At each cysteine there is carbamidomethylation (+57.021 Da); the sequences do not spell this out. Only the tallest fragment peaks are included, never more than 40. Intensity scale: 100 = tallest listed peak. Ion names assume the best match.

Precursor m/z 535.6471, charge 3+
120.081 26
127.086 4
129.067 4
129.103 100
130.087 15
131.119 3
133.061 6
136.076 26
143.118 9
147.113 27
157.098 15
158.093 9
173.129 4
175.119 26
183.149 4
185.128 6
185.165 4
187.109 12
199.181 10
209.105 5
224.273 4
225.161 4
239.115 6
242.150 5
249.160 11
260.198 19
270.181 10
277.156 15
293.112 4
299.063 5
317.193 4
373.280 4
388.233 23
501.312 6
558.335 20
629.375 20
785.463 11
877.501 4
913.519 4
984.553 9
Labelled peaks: 175.119 (y1+ +R), 317.193 (y3+ +AA), 388.233 (y4+ +A), 501.312 (y5+ +I), 558.335 (y6+ +G), 629.375 (y7+ +A), 785.463 (y9+ +GV), 913.519 (y10+ +Q), 984.553 (y11+ +A), 157.098 (b2+ +GV), 270.181 (b3+ +L), 877.501 (b9+), 158.093 (y1-NH3+), 129.103 (a2+), 129.067 (internal AG), 185.128 (internal IA), 209.105 (internal HA), 239.115 (internal TH), 242.150 (internal AGI)
Candidate: GVLITHAQGVAGIAAAR - 0.99
Modified residues: none
Chemical formula: C70H121N23O20
Explained intensity: 57%
Cleavages seen: 12 of 16
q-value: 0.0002
Protein match: AMP-dependent synthetase/ligase domain-containing protein (SMACR_02381, A0A8S8ZQL4)
Position in protein: 271-287
Measured neutral mass: 1603.919 Da

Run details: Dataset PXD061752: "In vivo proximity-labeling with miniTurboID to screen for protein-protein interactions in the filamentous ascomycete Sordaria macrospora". Taxon: Sordaria macrospora. The sample: material: mycelium, biotin affinity-enriched proteins; medium: Biomalt maize medium. The digesting enzyme was trypsin. Tandem mass spectra were obtained on Q Exactive HF. Fragments with a clear isotope pattern were recalculated as singly charged ions.